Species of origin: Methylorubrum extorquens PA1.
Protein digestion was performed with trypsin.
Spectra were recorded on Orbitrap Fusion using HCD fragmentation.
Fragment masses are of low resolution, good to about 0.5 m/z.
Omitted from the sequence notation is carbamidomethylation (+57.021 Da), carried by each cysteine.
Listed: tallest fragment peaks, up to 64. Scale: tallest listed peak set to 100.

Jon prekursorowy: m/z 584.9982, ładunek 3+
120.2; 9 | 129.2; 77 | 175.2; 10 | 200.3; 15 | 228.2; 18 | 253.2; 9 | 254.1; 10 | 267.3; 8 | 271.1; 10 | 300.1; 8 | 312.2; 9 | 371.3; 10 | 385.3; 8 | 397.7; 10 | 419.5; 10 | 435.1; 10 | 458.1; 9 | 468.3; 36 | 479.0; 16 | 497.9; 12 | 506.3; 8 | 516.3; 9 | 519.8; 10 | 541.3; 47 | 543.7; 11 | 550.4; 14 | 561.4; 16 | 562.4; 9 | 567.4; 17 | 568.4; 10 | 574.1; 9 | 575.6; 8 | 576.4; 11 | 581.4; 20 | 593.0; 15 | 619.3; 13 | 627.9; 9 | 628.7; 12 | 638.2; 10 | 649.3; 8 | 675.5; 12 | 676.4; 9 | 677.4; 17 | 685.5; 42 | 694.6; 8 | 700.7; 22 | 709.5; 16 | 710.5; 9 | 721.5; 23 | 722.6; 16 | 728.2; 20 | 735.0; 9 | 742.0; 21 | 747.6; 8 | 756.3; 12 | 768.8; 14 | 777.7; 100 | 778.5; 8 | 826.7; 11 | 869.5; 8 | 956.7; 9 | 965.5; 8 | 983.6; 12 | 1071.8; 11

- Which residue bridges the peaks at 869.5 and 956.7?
  Gap of 87.2 observed, consistent with residue mass 87.0 for serine (S).

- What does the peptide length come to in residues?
  Residue count: 16.

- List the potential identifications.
  AKALNALDSCKLPRPV
Reliability: firm, 99%

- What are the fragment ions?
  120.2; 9 [?] | 129.2; 77 [?] | 175.2; 10 [?] | 200.3; 15 [b2] | 228.2; 18 [?] | 253.2; 9 [b3-H2O] | 254.1; 10 [?] | 267.3; 8 [?] | 271.1; 10 [b3] | 300.1; 8 [?] | 312.2; 9 [?] | 371.3; 10 [y3] | 385.3; 8 [?] | 397.7; 10 [?] | 419.5; 10 [y11(3+)] | 435.1; 10 [?] | 458.1; 9 [?] | 468.3; 36 [y4] | 479.0; 16 [y8(2+)] | 497.9; 12 [?] | 506.3; 8 [?] | 516.3; 9 [?] | 519.8; 10 [?] | 541.3; 47 [a6] | 543.7; 11 [?] | 550.4; 14 [?] | 561.4; 16 [?] | 562.4; 9 [?] | 567.4; 17 [?] | 568.4; 10 [?] | 574.1; 9 [?] | 575.6; 8 [?] | 576.4; 11 [?] | 581.4; 20 [y5] | 593.0; 15 [y10(2+)] | 619.3; 13 [?] | 627.9; 9 [?] | 628.7; 12 [y11(2+)] | 638.2; 10 [?] | 649.3; 8 [?] | 675.5; 12 [?] | 676.4; 9 [?] | 677.4; 17 [?] | 685.5; 42 [y12(2+)] | 694.6; 8 [?] | 700.7; 22 [?] | 709.5; 16 [y6] | 710.5; 9 [y6+i] | 721.5; 23 [?] | 722.6; 16 [?] | 728.2; 20 [?] | 735.0; 9 [?] | 742.0; 21 [y13(2+)] | 747.6; 8 [?] | 756.3; 12 [?] | 768.8; 14 [?] | 777.7; 100 [y14(2+)] | 778.5; 8 [?] | 826.7; 11 [?] | 869.5; 8 [y7] | 956.7; 9 [y8] | 965.5; 8 [?] | 983.6; 12 [?] | 1071.8; 11 [y9]

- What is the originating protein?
  Lipoprotein (KEC54_11535, A0AAX3WKP3), residues 111 to 126 (shared; other genes: 2).

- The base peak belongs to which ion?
  Ion: y14(2+). m/z: 777.7. Corresponds to the last 14 residues (ALNALDSCKLPRPV), charge 2+.